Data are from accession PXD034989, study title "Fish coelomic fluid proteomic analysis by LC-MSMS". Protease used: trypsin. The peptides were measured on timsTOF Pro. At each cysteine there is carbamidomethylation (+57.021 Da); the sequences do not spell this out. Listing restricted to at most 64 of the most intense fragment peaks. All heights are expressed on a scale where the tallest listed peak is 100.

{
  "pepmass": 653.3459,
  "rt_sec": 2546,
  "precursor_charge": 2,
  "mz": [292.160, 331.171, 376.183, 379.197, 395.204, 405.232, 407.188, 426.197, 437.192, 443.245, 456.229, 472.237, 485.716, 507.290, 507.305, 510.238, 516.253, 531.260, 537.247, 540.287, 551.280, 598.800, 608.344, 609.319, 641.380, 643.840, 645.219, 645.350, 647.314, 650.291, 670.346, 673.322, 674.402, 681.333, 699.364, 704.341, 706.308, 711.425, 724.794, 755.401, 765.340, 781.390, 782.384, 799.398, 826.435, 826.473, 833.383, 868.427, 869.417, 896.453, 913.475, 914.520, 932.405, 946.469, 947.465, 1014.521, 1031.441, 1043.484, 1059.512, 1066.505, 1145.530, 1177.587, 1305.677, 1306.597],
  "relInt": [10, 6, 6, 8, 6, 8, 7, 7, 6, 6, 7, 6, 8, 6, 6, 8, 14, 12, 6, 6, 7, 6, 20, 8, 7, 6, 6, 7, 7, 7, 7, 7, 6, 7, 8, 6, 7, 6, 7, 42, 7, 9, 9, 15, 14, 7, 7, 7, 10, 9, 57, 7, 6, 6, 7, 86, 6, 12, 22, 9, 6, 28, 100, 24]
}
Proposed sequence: KYTSAFTFNVK
Certainty: near certain
Mods: none; Elemental formula: C62H92N14O17; Error: +0.6 ppm; Bonds covered: 8 of 10; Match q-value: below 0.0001; Source protein: Galactose-specific lectin nattectin-like (LOC109058398, A0A8C1NTK1); Protein positions: 168-178; Observed mass: 1304.677 Da; Residues the ladder does not order: N9-K11
Peaks accounted for:
292.160,b2
376.183,b3-NH3
407.188,internal TSAF
507.290,y4
551.280,b5
608.344,y5
681.333,b6-NH3
755.401,y6
781.390,b7-H2O
782.384,b7-NH3
799.398,b7
826.435,y7
896.453,y8-NH3
913.475,y8
946.469,b8
1014.521,y9
1043.484,b9-NH3
1177.587,y10
1305.677,p